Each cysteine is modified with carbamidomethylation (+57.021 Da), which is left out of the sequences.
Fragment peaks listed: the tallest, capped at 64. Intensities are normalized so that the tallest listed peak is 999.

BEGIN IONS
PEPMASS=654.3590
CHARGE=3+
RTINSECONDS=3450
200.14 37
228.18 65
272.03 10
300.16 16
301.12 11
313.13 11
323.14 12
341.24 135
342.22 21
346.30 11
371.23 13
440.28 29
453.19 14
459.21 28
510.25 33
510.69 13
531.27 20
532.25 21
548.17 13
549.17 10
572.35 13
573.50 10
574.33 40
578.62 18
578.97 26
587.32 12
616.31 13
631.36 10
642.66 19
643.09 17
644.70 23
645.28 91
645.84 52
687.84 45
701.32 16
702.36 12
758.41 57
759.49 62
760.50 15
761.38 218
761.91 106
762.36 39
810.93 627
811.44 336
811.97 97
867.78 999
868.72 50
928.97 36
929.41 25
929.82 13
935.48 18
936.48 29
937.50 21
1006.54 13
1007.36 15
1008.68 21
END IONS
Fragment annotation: 510.25 -> y8++ | 574.33 -> y9++ +Q | 687.84 -> y11++ +NL | 459.21 -> y11+++ | 761.38 -> y12++ +F | 810.93 -> y13++ +V | 867.78 -> y14++ +I | 228.18 -> b2+ +NL | 341.24 -> b3+ +I | 440.28 -> b4+ +V | 200.14 -> a2+
Best match: NLIVFNLQNPQTEFKR, 0.99
PTMs: none; Chemical formula: C89H141N25O25; Explained intensity: 60%; Bonds covered: 6 of 15; Protein: Protein RAE1 (RAE1, Q38942); Location: 176-191; Species: Arabidopsis thaliana; Observed mass: 1960.055 Da; Order not shown by the fragments: N1-L2, N6-L7, N9-R16

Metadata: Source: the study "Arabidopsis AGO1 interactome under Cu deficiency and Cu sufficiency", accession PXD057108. Sample origin: Arabidopsis thaliana. Recorded for this sample: strain: Col-0; material: seedlings; time: 12 days growth; extract: Strep-Tactin affinity purification of TST-AGO1 complexes. The peptides result from digestion with trypsin. For these measurements the instrument was Orbitrap Fusion and fragmentation was done by CID. The fragment scans are low resolution (about ±0.5 m/z).